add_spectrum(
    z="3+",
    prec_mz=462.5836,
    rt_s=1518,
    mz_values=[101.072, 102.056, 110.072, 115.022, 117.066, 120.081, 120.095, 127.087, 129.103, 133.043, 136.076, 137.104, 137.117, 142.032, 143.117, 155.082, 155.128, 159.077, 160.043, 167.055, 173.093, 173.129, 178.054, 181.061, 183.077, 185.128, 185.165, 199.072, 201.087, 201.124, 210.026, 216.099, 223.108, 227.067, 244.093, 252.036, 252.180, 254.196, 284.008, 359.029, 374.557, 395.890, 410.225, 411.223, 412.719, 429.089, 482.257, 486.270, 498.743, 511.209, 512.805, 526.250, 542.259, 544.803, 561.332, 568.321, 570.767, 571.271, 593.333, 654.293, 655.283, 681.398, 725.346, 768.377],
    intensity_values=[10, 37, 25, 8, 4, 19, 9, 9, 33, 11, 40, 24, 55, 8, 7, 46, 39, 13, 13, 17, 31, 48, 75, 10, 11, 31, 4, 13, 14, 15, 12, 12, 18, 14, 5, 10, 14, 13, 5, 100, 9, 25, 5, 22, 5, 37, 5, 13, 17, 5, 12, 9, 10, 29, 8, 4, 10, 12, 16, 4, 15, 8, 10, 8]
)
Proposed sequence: EAPPM[Oxidation]EK[Label:13C(6)15N(2)]PEVVK[Label:13C(6)15N(2)]
Match confidence: 0.45
Alternative assignments: another sequence or form (0.55)
Peak labels:
155.128,y1
254.196,y2
544.803,y9 2+
593.333,y10 2+
395.890,y10 3+
201.087,b2
137.117,y1-H2O
512.805,y9-CH4SO 2+
561.332,y10-CH4SO 2+
183.077,b2-H2O
102.056,a1
173.093,a2

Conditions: Conditions of this sample: organism: Homo sapiens; hepatitis C virus; strain: Huh7.5; material: cell lysate streptavidin pull-down; extract: biotinylated proteins, streptavidin enrichment, in-gel trypsin digest. Proteolysis was carried out with trypsin. Fragmentation was carried out by HCD, with Q Exactive as the instrument.